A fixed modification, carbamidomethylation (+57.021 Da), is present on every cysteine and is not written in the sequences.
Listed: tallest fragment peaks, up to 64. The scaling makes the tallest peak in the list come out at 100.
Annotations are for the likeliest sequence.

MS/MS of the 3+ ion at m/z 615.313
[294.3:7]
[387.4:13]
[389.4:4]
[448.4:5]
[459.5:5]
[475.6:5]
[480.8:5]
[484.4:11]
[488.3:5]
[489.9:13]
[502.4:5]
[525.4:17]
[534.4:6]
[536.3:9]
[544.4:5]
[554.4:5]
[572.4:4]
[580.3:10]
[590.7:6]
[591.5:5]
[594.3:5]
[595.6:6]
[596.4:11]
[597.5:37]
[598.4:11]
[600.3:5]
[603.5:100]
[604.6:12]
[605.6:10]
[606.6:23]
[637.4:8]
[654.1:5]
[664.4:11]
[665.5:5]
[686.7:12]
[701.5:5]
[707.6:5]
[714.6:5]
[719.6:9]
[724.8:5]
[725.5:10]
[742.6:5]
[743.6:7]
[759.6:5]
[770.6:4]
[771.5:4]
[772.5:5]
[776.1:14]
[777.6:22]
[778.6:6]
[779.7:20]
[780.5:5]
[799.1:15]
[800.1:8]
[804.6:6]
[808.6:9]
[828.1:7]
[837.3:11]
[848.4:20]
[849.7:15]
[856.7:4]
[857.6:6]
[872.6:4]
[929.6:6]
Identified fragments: y2 +FK at 294.3, y4 +EL at 536.3, y5 +Q at 664.4, y6 +I at 777.6, y12++ at 654.1, b6 at 637.4, b14++ at 719.6, b15++ +L at 776.1, b16++ +F at 849.7, b10-H2O++ at 489.9, b11-H2O++ at 525.4, y5 iso1 at 665.5, y6 iso1 at 778.6
Proposed sequence: MSATFVGNSTAIQELFK - high
Modified residues: none
Molecular formula: C82H130N20O26S
Monoisotopic mass: 1842.9186 Da
Explained intensity: 22%
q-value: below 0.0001
Observed mass: 1842.917 Da

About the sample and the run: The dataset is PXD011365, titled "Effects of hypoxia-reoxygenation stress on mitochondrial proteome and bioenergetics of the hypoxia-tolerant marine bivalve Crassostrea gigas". The material is from Magallana gigas. Sample details: material: gill mitochondria; extract: phosphoprotein-enriched mitochondrial proteins. The peptides result from digestion with trypsin. Fragment masses are of low resolution, good to about 0.5 m/z.